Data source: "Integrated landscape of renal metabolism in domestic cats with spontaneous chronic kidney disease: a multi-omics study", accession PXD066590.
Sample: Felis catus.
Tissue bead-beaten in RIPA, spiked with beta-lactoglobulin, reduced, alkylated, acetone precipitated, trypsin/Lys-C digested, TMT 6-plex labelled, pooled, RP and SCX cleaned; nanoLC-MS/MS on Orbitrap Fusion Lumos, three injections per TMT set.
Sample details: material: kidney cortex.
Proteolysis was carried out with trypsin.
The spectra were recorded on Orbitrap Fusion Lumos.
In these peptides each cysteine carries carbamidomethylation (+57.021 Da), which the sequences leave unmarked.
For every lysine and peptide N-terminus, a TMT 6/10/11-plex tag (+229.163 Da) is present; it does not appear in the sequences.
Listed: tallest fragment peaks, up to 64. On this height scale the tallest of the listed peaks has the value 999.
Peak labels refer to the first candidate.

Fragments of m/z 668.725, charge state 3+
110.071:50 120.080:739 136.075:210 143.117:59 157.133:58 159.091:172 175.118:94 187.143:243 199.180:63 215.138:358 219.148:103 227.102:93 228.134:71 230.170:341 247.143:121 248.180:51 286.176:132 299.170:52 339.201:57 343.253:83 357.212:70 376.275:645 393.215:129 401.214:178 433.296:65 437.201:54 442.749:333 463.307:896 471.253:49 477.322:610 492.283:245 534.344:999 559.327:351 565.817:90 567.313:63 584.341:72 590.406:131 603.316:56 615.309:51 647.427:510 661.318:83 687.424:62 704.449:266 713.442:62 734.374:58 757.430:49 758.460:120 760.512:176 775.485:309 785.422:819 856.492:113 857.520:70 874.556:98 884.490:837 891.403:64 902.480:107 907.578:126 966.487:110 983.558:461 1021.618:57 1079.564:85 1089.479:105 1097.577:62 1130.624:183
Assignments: b6 at 884.490, b5 at 785.422, immonium F at 120.080, y1 at 376.275, y2 at 477.322, b7 at 983.558, int(LT) at 215.138, b3 at 559.327, tag ion at 230.170, y5 at 775.485, y4 at 704.449, int(LT-CO) at 187.143, b8 at 1130.624, y3 at 590.406, int(VF) at 247.143, y5-NH3 at 758.460, a6 at 856.492, int(VF-CO) at 219.148, y6 at 874.556, int(PE) at 227.102, b1 at 343.253, int(NL) at 228.134, y6-NH3 at 857.520, y4-NH3 at 687.424, y7 at 1021.618, int(ANL) at 299.170, a5 at 757.430
Peptide candidates: {"ITDPEVVFVANLTK": "very likely, 90%"}
Matched intensity: 56%
Backbone bonds with an ion: 11 of 13
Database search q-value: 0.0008
Protein match: Vacuolar protein sorting 13 homolog C (VPS13C, A0ABI7ZRU8)
Protein's organism: Felis catus
Precursor neutral mass: 2003.153 Da
Residues whose order the peaks leave open: T2-D3, P4-E5